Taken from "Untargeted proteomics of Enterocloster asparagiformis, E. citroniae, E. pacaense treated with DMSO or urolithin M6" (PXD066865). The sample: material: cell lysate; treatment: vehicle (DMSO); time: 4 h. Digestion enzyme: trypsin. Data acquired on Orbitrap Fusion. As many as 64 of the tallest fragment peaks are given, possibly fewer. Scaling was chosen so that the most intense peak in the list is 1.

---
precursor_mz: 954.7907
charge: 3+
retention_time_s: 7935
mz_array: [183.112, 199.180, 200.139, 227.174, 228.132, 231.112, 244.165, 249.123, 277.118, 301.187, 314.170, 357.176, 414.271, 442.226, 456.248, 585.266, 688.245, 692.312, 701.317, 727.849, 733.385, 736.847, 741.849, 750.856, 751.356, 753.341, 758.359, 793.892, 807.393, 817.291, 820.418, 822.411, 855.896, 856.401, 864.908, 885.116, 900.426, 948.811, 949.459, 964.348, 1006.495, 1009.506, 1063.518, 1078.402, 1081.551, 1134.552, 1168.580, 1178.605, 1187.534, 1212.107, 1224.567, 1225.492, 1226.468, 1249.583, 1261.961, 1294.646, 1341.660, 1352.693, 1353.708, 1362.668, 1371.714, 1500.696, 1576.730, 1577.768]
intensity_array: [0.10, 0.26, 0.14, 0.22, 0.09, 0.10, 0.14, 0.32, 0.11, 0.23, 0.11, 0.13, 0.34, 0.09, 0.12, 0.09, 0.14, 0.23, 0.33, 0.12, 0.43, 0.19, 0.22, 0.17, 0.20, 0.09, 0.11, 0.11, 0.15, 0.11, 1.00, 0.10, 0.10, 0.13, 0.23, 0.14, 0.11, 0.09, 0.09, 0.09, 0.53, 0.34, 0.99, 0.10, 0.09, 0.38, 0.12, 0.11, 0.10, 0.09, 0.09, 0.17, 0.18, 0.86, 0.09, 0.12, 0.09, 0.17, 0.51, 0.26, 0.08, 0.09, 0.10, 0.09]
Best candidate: EFSNDTEHKVVDVIDAGWSGFDIGPK, 0.99
Modifications: none; Elemental formula: C128H188N32O43; Theoretical neutral mass: 2861.3508 Da; Share of listed intensity explained: 61%; Cleavages seen: 13 of 25; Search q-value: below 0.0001
Identified fragments: 244.165 = y2+, 249.123 = a2+, 277.118 = b2+, 301.187 = y3+, 314.170 = VVD internal, 357.176 = IDAG internal, 414.271 = y4+, 585.266 = b10-H2O++, 692.312 = b12-H2O++, 701.317 = b12++, 733.385 = y7+, 741.849 = b13-H2O++, 750.856 = b13++, 751.356 = b13++ 13C, 807.393 = b14++, 820.418 = y8+, 855.896 = b15-H2O++, 856.401 = b15-NH3++, 864.908 = b15++, 900.426 = b16++, 1006.495 = y9+, 1063.518 = y10+, 1134.552 = y11+, 1187.534 = b10+, 1249.583 = y12+, 1362.668 = y13+, 1500.696 = b13+